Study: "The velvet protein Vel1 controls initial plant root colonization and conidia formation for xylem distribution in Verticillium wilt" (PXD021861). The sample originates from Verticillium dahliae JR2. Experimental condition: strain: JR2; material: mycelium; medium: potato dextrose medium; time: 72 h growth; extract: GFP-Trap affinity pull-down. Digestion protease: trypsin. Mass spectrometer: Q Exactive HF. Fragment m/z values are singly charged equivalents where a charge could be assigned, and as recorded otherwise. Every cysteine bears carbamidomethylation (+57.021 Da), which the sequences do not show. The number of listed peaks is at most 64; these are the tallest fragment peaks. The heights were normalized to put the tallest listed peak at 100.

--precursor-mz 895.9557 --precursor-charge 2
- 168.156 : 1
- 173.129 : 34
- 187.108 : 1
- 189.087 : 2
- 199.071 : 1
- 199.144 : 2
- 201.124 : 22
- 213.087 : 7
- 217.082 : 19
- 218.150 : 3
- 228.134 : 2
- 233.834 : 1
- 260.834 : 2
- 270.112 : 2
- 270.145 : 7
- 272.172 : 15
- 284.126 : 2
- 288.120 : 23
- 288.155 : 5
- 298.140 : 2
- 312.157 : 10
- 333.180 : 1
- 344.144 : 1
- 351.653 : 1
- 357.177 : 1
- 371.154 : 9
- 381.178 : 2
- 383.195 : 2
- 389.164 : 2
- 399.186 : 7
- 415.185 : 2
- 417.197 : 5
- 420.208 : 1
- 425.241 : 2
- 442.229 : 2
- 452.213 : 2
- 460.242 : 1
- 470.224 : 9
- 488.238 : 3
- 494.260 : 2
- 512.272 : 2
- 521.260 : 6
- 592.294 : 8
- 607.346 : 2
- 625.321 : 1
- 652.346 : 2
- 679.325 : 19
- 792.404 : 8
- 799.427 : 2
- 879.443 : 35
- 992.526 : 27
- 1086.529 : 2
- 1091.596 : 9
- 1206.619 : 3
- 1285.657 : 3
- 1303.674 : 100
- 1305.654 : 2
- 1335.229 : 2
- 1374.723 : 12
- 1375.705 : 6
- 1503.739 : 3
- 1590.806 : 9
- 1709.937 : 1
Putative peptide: TVSEAPDVLSLSATSDAK 0.99
Modified residues: none; Formula: C75H127N19O31; Precursor mass error: +1.3 ppm; Cleavages seen: 15 of 17; Protein match: RRM domain-containing protein (BJF96_g1569, A0AA44WSU0); Neutral mass: 1789.897 Da; Order not fixed by the main ion series: T1-V2, A17-K18
Peak assignments:
ion	m/z
a2	173.129
int(VS)	187.108
int(TS)	189.087
int(SE-H2O)	199.071
b2	201.124
int(PD)	213.087
int(SE)	217.082
y2	218.150
b3-H2O	270.145
int(APD)	284.126
int(SEA)	288.120
b3	288.155
int(EAP)	298.140
int(PDV)	312.157
y3	333.180
int(APDV)	383.195
b4-H2O	399.186
b4	417.197
y4	420.208
int(PDVL)	425.241
a5	460.242
b5-H2O	470.224
b5	488.238
int(PDVLS)	512.272
y5	521.260
y6	592.294
y13++	652.346
y7	679.325
y8	792.404
y9	879.443
y10	992.526
y11	1091.596
y12	1206.619
y13-H2O	1285.657
y13	1303.674
y14	1374.723
y15	1503.739
y16	1590.806